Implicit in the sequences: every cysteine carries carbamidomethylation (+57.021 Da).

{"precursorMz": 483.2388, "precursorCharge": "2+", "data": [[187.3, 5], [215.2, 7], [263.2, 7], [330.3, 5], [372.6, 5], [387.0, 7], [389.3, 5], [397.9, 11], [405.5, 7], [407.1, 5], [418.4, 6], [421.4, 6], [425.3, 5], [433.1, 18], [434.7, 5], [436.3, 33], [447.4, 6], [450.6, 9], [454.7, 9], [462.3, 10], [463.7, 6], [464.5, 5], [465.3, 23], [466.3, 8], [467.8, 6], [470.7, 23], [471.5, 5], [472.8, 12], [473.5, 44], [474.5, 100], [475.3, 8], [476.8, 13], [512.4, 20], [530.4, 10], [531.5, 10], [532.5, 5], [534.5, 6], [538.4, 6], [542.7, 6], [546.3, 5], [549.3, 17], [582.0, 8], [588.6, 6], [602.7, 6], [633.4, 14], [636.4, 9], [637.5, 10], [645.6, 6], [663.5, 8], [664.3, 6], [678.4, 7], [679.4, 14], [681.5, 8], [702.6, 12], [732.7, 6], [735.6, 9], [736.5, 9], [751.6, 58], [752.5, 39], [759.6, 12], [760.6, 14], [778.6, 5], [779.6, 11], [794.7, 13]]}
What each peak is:
ion	m/z
y3+ +FNR	436.3
y4+ +I	549.3
y5+ +S	636.4
y6+ +D	751.6
b2+ +DV	215.2
b3+ +D	330.3
b5+ +SI	530.4
b5-H2O+	512.4
a2+	187.3
precursor-H2O++	474.5
Candidates, best first:
1) DVDSIFNR: 95%
Chemical formula: C41H64N12O15
Calculated monoisotopic mass: 964.4614 Da
Error: +1.7 ppm
Explained intensity: 33%
Backbone bonds with an ion: 4 of 7
Neutral mass: 964.463 Da

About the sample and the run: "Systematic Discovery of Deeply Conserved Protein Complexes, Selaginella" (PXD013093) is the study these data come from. Organism: Selaginella moellendorffii. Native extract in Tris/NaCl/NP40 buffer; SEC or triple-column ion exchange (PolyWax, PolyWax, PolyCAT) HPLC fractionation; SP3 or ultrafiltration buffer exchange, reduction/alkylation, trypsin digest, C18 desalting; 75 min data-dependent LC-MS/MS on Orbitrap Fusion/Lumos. Sample conditions: run type: fraction series; material: green tissue; extract: native protein extract, size exclusion chromatography; fraction: SEC fraction 30. Digestion: trypsin. The experiment used Orbitrap Fusion Lumos as its mass spectrometer. Expect fragment mass errors of up to 0.5 m/z.